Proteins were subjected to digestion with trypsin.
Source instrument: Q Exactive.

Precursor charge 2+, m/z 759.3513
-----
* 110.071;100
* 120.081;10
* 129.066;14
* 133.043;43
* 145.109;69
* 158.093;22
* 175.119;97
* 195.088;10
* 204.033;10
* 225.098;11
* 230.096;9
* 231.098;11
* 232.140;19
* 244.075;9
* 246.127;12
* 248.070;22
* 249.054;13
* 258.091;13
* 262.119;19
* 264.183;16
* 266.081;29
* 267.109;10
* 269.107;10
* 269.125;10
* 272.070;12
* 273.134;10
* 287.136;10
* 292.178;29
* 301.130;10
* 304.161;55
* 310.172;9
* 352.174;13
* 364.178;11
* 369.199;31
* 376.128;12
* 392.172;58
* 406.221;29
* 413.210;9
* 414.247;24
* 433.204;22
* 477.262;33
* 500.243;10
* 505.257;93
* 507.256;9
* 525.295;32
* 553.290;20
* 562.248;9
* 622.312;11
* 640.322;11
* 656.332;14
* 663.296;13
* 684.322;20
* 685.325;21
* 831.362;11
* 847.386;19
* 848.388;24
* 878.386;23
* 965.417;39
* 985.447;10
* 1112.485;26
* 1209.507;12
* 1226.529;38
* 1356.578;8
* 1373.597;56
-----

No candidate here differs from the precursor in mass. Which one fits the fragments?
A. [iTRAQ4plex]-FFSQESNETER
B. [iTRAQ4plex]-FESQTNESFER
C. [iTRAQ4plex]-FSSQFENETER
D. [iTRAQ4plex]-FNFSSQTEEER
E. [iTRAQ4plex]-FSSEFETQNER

D. Counting the matched b and y ions gives 4 for A, 4 for B, 4 for C, 13 for D and 4 for E.

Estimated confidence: 99%
Matched peaks: 175.12 -> y1, 145.11 -> intact tag, 304.16 -> y2, 965.42 -> y8, 1226.53 -> y10, 525.30 -> a3, 406.22 -> b2, 292.18 -> b1, 1112.49 -> y9, 878.39 -> y7, 433.20 -> y3, 158.09 -> y1-NH3, 553.29 -> b3, 264.18 -> a1, 663.30 -> y5, 1209.51 -> y10-NH3, 622.31 -> b4-H2O, 640.32 -> b4, 120.08 -> imm F, 287.14 -> y2-NH3, 562.25 -> y4